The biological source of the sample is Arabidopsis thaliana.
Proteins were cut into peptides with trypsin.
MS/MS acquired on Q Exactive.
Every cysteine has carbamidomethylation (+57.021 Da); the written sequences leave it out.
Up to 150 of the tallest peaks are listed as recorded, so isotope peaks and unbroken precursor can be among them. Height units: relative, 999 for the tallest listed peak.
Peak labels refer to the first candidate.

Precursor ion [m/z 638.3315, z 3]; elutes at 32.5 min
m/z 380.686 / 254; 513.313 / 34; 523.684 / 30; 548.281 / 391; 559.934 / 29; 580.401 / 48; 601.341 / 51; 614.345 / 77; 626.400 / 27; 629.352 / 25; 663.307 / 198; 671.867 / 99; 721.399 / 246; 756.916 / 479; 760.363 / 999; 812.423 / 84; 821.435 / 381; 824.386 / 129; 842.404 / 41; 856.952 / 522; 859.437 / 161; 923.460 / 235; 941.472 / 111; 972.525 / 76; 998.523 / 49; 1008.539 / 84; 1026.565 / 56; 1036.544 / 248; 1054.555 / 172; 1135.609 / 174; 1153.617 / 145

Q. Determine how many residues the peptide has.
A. 17 residues long.

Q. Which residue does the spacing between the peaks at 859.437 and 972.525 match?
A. The difference is 113.088, which corresponds to leucine or isoleucine (L/I), residue mass 113.084.

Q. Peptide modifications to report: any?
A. No, nothing to report.

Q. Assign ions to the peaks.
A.
548.281 y4
663.307 y5 +D
760.363 y6 +P
380.686 y6^2
859.437 y7 +V
972.525 y8 +I
614.345 y10^2 +RV
671.867 y11^2 +D
721.399 y12^2 +V
756.916 y13^2 +A
821.435 y14^2 +E
856.952 y15^2 +A
842.404 b8
941.472 b9 +V
1054.555 b10 +I
1153.617 b11 +V
812.423 y14-H2O^2
824.386 b8-H2O
923.460 b9-H2O
1036.544 b10-H2O
1135.609 b11-H2O
1026.565 a10

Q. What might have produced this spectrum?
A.
  EAAEAVDRVIVPDFEPR 99%